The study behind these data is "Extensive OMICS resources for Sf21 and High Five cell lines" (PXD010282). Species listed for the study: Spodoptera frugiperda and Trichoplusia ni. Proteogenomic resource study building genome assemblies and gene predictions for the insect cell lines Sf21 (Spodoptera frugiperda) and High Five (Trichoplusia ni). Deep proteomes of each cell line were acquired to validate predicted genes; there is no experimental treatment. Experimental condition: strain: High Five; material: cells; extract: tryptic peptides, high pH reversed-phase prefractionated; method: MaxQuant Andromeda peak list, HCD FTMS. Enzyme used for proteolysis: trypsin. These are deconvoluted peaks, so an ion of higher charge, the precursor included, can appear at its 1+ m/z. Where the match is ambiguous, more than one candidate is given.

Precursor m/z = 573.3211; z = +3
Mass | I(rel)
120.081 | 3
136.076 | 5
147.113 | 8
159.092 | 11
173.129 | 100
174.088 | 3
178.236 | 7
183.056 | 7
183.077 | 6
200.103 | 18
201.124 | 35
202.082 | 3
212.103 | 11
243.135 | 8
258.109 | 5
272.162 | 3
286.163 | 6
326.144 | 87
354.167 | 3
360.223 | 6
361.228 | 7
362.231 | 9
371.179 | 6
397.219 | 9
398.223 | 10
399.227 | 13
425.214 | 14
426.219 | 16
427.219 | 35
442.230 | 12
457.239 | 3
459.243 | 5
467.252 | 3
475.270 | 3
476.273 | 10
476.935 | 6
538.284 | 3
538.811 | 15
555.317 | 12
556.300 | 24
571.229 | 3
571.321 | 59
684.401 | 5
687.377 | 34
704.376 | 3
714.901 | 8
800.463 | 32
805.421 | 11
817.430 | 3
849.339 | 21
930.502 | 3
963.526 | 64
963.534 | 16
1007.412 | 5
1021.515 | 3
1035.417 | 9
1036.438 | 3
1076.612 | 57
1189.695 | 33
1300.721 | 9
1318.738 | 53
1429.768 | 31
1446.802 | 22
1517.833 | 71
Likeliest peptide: SLAQEILYIARPTDK (0.99)
Calculated mass: 1716.9410 Da
Mass error: +0.3 ppm
Intensity explained: 56%
Bonds covered: 9 of 14
Precursor neutral mass: 1716.941 Da
Peak labels:
ion	m/z
immonium Y	136.076
y1	147.113
a2	173.129
int AQ	200.103
b2	201.124
int EI	243.135
int QE	258.109
b3	272.162
y4-18	442.230
y9^2	538.811
y6	687.377
y12-18^2	714.901
y7	800.463
y8	963.526
y9	1076.612
y10	1189.695
y11-18	1300.721
y11	1318.738
y12-17	1429.768
y12	1446.802
y13	1517.833